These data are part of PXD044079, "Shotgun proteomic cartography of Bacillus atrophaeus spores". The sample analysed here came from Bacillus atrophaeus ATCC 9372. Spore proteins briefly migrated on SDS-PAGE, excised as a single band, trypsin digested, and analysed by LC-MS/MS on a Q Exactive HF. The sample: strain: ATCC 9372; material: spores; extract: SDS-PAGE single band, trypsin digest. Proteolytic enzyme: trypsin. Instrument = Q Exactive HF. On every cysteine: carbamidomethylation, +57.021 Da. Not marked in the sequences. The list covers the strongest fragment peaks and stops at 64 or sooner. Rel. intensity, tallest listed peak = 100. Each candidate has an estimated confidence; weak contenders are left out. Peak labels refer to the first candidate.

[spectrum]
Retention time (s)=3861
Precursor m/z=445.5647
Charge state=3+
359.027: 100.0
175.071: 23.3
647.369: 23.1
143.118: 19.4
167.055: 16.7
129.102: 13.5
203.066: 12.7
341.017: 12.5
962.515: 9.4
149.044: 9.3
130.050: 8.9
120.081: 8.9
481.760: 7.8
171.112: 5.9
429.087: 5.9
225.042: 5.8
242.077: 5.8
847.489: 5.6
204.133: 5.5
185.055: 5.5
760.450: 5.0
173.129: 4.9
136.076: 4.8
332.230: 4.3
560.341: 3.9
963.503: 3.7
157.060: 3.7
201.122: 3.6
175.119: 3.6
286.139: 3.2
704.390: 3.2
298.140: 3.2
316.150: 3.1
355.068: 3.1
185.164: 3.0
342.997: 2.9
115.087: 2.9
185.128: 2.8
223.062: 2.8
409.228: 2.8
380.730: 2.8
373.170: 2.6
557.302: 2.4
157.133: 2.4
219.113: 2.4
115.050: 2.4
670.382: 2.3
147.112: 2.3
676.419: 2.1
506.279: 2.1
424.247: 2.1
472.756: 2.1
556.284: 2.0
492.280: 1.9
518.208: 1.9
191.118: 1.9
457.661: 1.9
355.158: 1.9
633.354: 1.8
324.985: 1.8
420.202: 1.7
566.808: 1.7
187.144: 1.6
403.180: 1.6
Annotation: y1 (147.112), y2 (204.133), y3 (332.230), y5 (560.341), y6 (647.369), y7 (760.450), y7++ (380.730), y8 (847.489), y8++ (424.247), y9 (962.515), y9++ (481.760), y11++ (566.808), b2 (203.066), b4 (373.170), y1-H2O (129.102), y9-H2O++ (472.756), b2-H2O (185.055), b3-H2O (242.077), b4-H2O (355.158), a2 (175.071), int GID (286.139), int IDS-H2O (298.140), int IDS (316.150), int DSLS (403.180)
Sequence: DSGIDSLSDLKGK, very high
Formula: C55H95N15O23 | Monoisotopic mass: 1333.6725 Da | Error: -0.2 ppm | Intensity explained: 36% | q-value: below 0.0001 | Source protein: High affinity arginine ABC transporter binding lipoprotein (BATR1942_10300, A0ABM5LZ24) | Location: 126-138 | Taxon: Bacillus atrophaeus | Observed mass: 1333.672 Da | Residues whose order the peaks leave open: D1-S2, G3-I4, D9-L10